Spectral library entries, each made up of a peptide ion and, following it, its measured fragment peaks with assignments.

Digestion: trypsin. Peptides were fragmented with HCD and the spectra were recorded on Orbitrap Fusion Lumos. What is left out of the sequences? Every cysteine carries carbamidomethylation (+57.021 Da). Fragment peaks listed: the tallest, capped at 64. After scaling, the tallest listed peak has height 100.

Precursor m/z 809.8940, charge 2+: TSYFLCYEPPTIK
136.071	4	?
136.075	48	immonium Y
145.954	4	?
147.112	6	y1
147.677	4	?
154.573	4	?
157.060	4	?
158.157	4	?
161.092	7	a2
168.341	5	?
171.076	5	b2-H2O
178.268	57	?
189.087	6	b2
194.945	4	?
229.594	5	?
234.321	4	?
236.622	5	?
266.380	5	?
283.143	22	int. YF-CO
311.138	8	int. YF
334.139	36	b3-H2O
340.490	6	?
352.149	16	b3
427.255	8	?
458.296	12	y4
499.222	6	b4
510.702	5	?
555.349	100	y5
684.393	8	y6
775.685	6	?
847.456	23	y7
1007.484	57	y8
1120.567	35	y9
1267.634	21	y10
1476.361	6	?
1511.706	7	?
1583.944	7	?
Chance of being right: 99%